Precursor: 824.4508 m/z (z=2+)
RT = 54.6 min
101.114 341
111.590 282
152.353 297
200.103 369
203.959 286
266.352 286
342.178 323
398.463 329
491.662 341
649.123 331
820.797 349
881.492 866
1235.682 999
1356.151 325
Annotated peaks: 881.49 = y7 | 1235.68 = y11 | 200.10 = b2 | 342.18 = b4
Top candidate: AQAAAPASVPAQAPK[+114.0429]R
How sure: fairly confident, 90%
Modified residues: a diglycine remnant of ubiquitin on K15
Monoisotopic mass: 1646.8853 Da
Protein match: Large ribosomal subunit protein eL29 (RPL29, P47914)
Residues: 135-150
Order not fixed by the main ion series: A1-Q2, P6-V9, P10-R16

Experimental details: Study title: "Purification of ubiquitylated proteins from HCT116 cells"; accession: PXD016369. Sample source (organism): Homo sapiens. Experimental condition: strain: HCT116; material: cells; health: colon carcinoma; treatment: untreated; dose: 0 M; time: 0 min; extract: di-Gly peptide enrichment of TUBE-captured ubiquitylated proteins. Proteins were subjected to digestion with trypsin. Instrument used: Q Exactive.